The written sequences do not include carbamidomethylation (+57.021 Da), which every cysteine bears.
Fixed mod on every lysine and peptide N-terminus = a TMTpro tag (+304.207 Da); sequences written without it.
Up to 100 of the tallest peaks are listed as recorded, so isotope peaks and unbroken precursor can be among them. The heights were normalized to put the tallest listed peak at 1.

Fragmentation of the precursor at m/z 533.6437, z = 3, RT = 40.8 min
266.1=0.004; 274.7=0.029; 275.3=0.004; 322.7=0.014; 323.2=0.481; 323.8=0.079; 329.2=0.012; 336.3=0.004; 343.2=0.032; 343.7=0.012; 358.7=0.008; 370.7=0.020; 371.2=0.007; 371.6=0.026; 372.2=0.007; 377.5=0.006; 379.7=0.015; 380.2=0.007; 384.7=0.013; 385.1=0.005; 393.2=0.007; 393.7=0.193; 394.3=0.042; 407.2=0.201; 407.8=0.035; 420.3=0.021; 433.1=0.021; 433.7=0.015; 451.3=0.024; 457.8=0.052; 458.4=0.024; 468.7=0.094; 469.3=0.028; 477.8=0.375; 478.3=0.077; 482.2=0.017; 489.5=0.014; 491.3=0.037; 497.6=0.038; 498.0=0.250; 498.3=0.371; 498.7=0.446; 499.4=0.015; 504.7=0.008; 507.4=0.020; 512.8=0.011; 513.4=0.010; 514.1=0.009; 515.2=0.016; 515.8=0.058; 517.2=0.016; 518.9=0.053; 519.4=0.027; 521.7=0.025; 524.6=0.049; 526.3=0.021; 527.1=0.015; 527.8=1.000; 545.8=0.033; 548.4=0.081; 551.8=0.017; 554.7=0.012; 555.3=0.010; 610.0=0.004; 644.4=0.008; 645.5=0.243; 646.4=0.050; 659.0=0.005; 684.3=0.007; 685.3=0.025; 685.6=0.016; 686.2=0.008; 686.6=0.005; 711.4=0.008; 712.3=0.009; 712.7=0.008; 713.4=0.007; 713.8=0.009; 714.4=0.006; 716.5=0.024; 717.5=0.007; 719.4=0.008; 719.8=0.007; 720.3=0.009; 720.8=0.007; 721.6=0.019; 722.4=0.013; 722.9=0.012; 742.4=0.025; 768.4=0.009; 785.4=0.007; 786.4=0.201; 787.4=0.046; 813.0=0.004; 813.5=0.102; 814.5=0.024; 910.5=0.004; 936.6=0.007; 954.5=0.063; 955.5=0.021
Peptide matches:
1. GEGHTPAPPK - firm, 99%
Elemental formula: C59[13C]14H117N15[15N]4O20 | Error: +1.2 ppm | Matched intensity: 59% | Cleavages seen: 7 of 9 | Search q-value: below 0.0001 | Precursor neutral mass: 1597.909 Da
Explained peaks: y3²⁺ 323.2, b4²⁺ 343.2, b5²⁺ 393.7, y5²⁺ 407.2, y1 451.3, y6²⁺ 457.8, b7-H2O²⁺ 468.7, b7²⁺ 477.8, b2 491.3, prec-H2O³⁺ 527.8, y2 548.4, y3 645.5, y3+i 646.4, b4 685.3, y4 716.5, y4+i 717.5, b5 786.4, b5+i 787.4, y5 813.5, y5+i 814.5, b7 954.5, b7+i 955.5

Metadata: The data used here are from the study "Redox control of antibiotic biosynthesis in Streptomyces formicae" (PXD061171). Sample from Streptomyces formicae. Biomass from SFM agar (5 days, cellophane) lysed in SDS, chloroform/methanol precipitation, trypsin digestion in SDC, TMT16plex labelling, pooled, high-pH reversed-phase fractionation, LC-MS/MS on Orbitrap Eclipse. Experimental condition: material: whole-cell biomass; medium: SFM agar; time: 5 days growth. The protein sample was treated with trypsin for digestion. The measurements used Orbitrap Eclipse as the mass spectrometer and CID for fragmentation. Fragment masses are of low resolution, good to about 0.5 m/z.